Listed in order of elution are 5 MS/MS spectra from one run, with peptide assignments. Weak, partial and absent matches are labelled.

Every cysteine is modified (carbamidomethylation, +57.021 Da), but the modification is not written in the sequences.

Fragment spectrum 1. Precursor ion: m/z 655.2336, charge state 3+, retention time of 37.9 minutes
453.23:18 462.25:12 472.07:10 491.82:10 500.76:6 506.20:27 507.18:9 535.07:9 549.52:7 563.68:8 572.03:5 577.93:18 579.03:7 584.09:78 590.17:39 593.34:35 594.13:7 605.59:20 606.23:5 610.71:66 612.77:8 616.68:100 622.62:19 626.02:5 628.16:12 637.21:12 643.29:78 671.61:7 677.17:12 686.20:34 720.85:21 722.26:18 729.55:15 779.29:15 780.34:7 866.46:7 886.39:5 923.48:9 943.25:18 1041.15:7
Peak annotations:
y4 506.20
y6 722.26
y7 779.29
y8 866.46
y9 923.48
y9++ 462.25
y12++ 605.59
b8 1041.15
b9++ 549.52
b12++ 686.20
y9-H2O++ 453.23
b8-H3PO4 943.25
b8-H3PO4++ 472.07
b9-H3PO4++ 500.76
b10-H2O++ 584.09
b11-H2O++ 612.77
b12-H3PO4++ 637.21
b12-H2O++ 677.17
b13-H2O++ 720.85
b16-H2O++ 886.39
y5 or b10++ 593.34
b13++ or b14-H3PO4++ 729.55
p-H3PO4+++ 622.62
y4 isotope 507.18
y7 isotope 780.34
Possible identities:
1) T[+79.9663]HS[+79.9663]TS[+79.9663]SSIGSGESPFSR (prob. 0.10)
2) T[+79.9663]HS[+79.9663]TSS[+79.9663]SIGSGESPFSR (prob. 0.10)
3) T[+79.9663]HS[+79.9663]TSSS[+79.9663]IGSGESPFSR (prob. 0.05)
4) THS[+79.9663]T[+79.9663]SS[+79.9663]SIGSGESPFSR (prob. 0.05)
Precursor neutral mass: 1962.679 Da

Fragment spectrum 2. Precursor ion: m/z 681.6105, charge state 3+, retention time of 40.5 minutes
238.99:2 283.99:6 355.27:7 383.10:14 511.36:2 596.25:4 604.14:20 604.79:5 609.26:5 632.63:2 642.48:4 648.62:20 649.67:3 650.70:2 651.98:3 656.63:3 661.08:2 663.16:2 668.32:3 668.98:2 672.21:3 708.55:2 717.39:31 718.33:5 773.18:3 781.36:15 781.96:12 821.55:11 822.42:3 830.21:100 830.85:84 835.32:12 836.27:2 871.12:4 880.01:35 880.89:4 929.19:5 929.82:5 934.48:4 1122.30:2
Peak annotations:
y9++ 604.14
y11++ 717.39
y12++ 781.96
y13++ 830.21
y14++ 880.01
y15++ 929.19
b3 283.99
b4 383.10
b6 609.26
b8 835.32
b16++ 934.48
y11-H3PO4++ 668.32
y13-H3PO4++ 781.36
y13-H2O++ or y13-NH3++ 821.55
p-H3PO4+++ 648.62
b8 isotope 836.27
Possible identities:
1) ALVVPEPEPDS[+79.9663]DS[+79.9663]NQER via the M+1 peak (prob. 0.90)
Calculated mass: 2040.8079 Da
Precursor neutral mass: 2041.810 Da (M+1 peak)

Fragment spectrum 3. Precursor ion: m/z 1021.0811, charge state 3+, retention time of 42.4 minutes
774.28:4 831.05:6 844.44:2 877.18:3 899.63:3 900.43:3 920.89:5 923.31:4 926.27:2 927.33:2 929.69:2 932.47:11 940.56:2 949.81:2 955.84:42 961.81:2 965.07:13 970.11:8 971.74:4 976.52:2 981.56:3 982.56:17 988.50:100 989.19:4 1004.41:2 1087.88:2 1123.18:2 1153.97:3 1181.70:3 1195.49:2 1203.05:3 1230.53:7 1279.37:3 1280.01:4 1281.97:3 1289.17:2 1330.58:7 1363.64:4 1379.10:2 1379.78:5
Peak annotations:
y19++ 1195.49
y23++ 1363.64
b15++ 831.05
b17++ 970.11
b21++ 1203.05
b24++ 1379.78
y21-H3PO4++ 1230.53
y24-H3PO4+++ 932.47
b17-H3PO4++ 920.89
b18-H3PO4++ 1004.41
b21-H3PO4++ 1153.97
b24-H3PO4++ 1330.58
p-H3PO4+++ 988.50
Possible identities:
1) APS[+79.9663]PAPAVS[+79.9663]PKREVLYDS[+79.9663]EGLS[+79.9663]ADER (prob. 0.80)
Precursor neutral mass: 3060.221 Da

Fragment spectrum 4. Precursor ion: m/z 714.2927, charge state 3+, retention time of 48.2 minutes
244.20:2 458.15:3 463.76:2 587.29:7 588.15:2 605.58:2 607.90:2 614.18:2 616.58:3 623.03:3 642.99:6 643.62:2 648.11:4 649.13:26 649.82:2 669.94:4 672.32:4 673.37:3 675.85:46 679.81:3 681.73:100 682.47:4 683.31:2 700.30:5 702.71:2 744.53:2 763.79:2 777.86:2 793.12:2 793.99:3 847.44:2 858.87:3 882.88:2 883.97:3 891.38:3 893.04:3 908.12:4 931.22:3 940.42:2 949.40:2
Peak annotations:
y4 458.15
y5 587.29
y6 700.30
b12++ 777.86
y11-H3PO4++ 649.13
b6-H3PO4 648.11
b8-H3PO4++ 463.76
b11-H3PO4++ 672.32
b13-H3PO4++ 793.12
p-H3PO4+++ 681.73
y5 isotope 588.15
Possible identities:
1) LDNVS[+79.9663]HT[+79.9663]PS[+79.9663]SYIETLPK (prob. 0.35)
2) LDNVS[+79.9663]HT[+79.9663]PSS[+79.9663]YIETLPK (prob. 0.35)
3) LDNVS[+79.9663]HTPS[+79.9663]S[+79.9663]YIETLPK (prob. 0.15)
4) LDNVSHT[+79.9663]PS[+79.9663]S[+79.9663]YIETLPK (prob. 0.05)
Precursor neutral mass: 2139.856 Da

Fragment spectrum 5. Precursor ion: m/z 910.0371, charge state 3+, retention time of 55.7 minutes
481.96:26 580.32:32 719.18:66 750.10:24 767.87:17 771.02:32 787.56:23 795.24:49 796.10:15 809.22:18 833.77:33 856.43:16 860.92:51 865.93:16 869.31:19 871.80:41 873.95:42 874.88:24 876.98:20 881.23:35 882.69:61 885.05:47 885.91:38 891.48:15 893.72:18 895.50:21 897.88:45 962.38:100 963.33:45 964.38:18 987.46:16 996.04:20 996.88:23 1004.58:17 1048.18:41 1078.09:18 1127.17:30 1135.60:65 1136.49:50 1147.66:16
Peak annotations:
b8 987.46
b16++ 809.22
b19++ 996.88
b17-H2O++ 873.95
b17++ or b18-H3PO4++ 882.69
Possible identities:
1) ADDLDFET[+79.9663]GDAGASATFPMQ[+0.9840]CSALR via the M+1 peak (prob. 0.15)
2) ADDLDFETGDAGAS[+79.9663]ATFPMQCSALR via the M+2 peak (prob. 0.15)
3) ADDLDFETGDAGASAT[+79.9663]FPMQCSALR via the M+2 peak (prob. 0.05)
Precursor neutral mass: 2727.089 Da (M+1 peak)

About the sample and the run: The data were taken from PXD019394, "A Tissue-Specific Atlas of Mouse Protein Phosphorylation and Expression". The origin of the sample is Mus musculus. Conditions of this sample: run type: fraction series; material: testis; extract: phosphopeptides, SCX-IMAC enrichment; fraction: 2. Protein cleavage by trypsin. How were the spectra acquired? On LTQ Orbitrap, using CID. MS2 resolution: low (0.5 m/z tolerance).